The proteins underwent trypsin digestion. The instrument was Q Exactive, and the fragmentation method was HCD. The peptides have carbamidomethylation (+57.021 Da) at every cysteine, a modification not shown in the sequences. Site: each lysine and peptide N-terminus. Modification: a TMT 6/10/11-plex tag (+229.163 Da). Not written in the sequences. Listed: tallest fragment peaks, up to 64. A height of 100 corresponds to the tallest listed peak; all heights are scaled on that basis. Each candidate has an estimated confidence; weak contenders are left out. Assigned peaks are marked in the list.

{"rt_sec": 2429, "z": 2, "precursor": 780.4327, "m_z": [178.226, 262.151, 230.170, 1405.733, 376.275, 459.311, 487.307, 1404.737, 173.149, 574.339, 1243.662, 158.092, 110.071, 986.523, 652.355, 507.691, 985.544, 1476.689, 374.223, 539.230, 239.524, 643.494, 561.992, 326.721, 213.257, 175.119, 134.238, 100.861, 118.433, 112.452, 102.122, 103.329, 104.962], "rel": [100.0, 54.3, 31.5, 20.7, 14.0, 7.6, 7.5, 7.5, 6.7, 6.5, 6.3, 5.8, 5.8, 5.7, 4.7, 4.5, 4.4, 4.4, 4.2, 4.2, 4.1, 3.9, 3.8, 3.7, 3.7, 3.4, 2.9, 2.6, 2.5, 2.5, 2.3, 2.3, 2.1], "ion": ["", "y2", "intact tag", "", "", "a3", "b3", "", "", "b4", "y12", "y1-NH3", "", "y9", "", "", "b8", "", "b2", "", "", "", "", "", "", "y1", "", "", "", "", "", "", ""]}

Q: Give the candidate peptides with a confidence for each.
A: SGLSPSLNVVDSR (0.99)

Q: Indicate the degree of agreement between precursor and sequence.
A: By calculation the m/z is 780.4332, which means an error of -0.6 ppm.